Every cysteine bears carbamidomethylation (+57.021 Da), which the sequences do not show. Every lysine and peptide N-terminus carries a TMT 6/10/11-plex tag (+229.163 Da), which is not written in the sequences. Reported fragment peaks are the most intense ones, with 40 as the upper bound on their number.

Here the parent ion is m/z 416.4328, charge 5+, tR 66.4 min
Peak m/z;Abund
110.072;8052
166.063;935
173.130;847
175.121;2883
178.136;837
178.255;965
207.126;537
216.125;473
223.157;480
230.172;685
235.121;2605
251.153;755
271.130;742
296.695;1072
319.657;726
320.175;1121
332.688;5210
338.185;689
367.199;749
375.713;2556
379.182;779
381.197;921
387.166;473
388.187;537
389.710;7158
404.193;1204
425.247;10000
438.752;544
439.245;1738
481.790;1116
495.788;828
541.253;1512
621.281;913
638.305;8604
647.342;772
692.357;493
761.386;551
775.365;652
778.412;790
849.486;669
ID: YRDNVILSLHPHNDR [99%]
Modified residues: only the fixed ones
Elemental formula: C88[13C]4H145N28[15N]O26
Theoretical neutral mass: 2077.1020 Da
Error: +12.3 ppm
Matched intensity: 71%
Bonds covered: 9 of 14
Matched peaks: Imm-H (110.07); y1 (175.12); internal-HP-CO (207.13); internal-LH-CO (223.16); intact tag (230.17); internal-HP (235.12); internal-LH (251.15); y4++ (271.13); y5++ (319.66); internal-SLH-H2O (320.18); b3++ (332.69); internal-SLH (338.19); y6-H2O++ (379.18); b4-NH3++ (381.20); y3-NH3 (387.17); y6++ (388.19); b4++ (389.71); y3 (404.19); b5++ (439.25); b6++ (495.79); y4 (541.25); y5-NH3 (621.28); y5 (638.31); b3-NH3 (647.34); b4-NH3 (761.39); y6 (775.37); b4 (778.41)

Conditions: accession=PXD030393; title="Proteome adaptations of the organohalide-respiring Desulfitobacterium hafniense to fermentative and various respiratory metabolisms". In terms of species, the sample is from Desulfitobacterium hafniense DCB-2. The proteins underwent trypsin digestion. Spectra were acquired by HCD fragmentation; the instrument was Orbitrap Fusion Lumos.